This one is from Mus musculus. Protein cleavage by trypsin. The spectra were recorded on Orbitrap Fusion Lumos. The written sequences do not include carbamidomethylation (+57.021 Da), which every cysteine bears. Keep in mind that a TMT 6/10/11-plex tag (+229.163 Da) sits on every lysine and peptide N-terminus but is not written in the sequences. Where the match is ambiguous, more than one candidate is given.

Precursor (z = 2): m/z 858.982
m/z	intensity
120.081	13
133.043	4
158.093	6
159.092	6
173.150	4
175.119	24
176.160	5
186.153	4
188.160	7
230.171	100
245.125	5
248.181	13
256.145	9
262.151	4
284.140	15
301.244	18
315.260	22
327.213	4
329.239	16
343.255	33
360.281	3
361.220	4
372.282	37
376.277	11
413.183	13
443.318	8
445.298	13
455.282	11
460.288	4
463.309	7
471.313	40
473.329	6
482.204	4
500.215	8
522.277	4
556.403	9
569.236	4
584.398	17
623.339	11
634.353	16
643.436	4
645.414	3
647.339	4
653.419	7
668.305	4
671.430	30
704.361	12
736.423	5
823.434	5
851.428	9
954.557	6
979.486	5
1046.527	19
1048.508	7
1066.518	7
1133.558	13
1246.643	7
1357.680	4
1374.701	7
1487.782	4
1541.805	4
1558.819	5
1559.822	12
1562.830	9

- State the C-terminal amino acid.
  Arginine (R)

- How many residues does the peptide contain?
  Residues: 13.

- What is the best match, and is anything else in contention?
  LQLSPWESSVVSR
Probability correct: 99%

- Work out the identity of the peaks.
  230.171 intact tag
471.313 b2
343.255 b1
671.430 b4
175.119 y1
315.260 a1
1046.527 y9
584.398 b3
634.353 y6
413.183 PWE internal
1133.558 y10
556.403 a3
443.318 a2
500.215 SPWE internal
1374.701 y12
1246.643 y11
653.419 b4-H2O
954.557 b6
159.092 W immonium
158.093 y1-NH3
245.125 y2-NH3
643.436 a4
262.151 y2
361.220 y3
460.288 y4
1357.680 y12-NH3

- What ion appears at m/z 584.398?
  Assignment for m/z 584.398: b3, i.e. the first 3 residues (LQL), charge 1+.

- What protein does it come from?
  Ensconsin (Map7, O88735), residues 216 to 228.

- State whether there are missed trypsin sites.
  None present.